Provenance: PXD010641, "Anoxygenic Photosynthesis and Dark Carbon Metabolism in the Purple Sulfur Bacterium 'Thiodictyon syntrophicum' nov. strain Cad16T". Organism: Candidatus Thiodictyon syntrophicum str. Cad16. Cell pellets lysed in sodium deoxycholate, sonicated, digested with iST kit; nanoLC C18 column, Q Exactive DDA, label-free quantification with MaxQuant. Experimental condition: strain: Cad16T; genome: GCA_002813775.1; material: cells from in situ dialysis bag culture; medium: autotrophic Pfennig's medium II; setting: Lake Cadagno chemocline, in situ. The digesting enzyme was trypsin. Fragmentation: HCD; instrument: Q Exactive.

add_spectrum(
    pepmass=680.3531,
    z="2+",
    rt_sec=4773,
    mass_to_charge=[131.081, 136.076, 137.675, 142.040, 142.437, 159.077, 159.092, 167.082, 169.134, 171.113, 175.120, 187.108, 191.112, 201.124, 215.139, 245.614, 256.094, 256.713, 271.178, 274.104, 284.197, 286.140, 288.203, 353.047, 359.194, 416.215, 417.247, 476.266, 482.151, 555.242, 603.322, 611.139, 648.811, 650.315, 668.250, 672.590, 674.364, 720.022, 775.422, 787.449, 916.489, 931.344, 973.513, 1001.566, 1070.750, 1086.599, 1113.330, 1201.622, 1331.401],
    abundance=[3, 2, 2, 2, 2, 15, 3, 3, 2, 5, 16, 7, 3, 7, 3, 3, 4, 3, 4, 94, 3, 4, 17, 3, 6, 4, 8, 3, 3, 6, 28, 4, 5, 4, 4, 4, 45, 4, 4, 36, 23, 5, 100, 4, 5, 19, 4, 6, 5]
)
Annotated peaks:
131.08 → a2
159.08 → b2
159.09 → imm(W)
171.11 → int. LG
175.12 → y1
256.09 → b3-H2O
271.18 → y2-NH3
274.10 → b3
286.14 → int. GDL
288.20 → y2
417.25 → y3
555.24 → b6-H2O
603.32 → y4
674.36 → y5
787.45 → y6
916.49 → y7
973.51 → y8
1086.60 → y9
1201.62 → y10
Peptide candidates:
* TGDLGELAWELR | very likely, 90%
Elemental formula: C60H94N16O20; Precursor mass error: +6.3 ppm; Protein match: YicC family protein (THSYN_24725, A0A2K8UE10); Residues: 14-25; Species: Candidatus Thiodictyon; Precursor neutral mass: 1358.692 Da; Stretches of unproven order: T1-G2